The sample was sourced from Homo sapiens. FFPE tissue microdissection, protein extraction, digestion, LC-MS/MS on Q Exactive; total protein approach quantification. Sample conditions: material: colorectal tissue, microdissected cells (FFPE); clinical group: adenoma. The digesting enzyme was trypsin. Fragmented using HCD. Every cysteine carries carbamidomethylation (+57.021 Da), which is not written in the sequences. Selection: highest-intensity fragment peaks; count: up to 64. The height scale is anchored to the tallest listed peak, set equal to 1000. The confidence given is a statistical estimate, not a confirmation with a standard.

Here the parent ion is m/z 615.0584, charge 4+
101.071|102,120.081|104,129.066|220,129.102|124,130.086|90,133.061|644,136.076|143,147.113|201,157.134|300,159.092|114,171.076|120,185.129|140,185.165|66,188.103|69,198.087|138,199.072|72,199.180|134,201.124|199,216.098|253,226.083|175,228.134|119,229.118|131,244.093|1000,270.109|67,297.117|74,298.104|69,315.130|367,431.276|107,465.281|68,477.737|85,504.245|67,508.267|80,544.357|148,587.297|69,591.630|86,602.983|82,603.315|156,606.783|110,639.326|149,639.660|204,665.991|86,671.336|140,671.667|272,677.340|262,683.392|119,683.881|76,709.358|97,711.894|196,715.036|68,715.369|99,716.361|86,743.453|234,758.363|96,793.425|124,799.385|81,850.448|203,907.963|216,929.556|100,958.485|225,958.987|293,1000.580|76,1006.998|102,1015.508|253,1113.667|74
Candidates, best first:
#1 N(deam)QALNTDNYGHDLASVQALQRK (65%)
#2 NQ(deam)ALNTDNYGHDLASVQALQRK (30%)
The peaks do not settle the modification site.
Protein: Spectrin alpha chain, non-erythrocytic 1 (SPTAN1, Q13813)
Species: Homo sapiens
Precursor neutral mass: 2456.204 Da
Assignments, assuming the first: 101.071 Imm-Q | 129.102 y1-H2O | 130.086 y1-NH3 | 136.076 Imm-Y | 147.113 y1 | 157.134 int(AL-CO) | 185.129 int(AL) | 201.124 int(DL-CO) | 216.098 a2 | 226.083 b2-H2O | 228.134 int(LN) | 229.118 int(DL) | 244.093 b2 | 297.117 b3-H2O | 298.104 b3-NH3 | 315.130 b3 | 431.276 y3 | 465.281 y8++ | 544.357 y4 | 639.326 y17+++ | 639.660 y17+++ isotope | 677.340 y18+++ | 711.894 y13++ | 715.036 y19+++ | 715.369 y19+++ isotope | 743.453 y6 | 793.425 y14++ | 850.448 y15++ | 907.963 y16++ | 929.556 y8 | 958.485 y17++ | 958.987 y17++ isotope | 1006.998 y18-NH3++ | 1015.508 y18++ | 1113.667 y10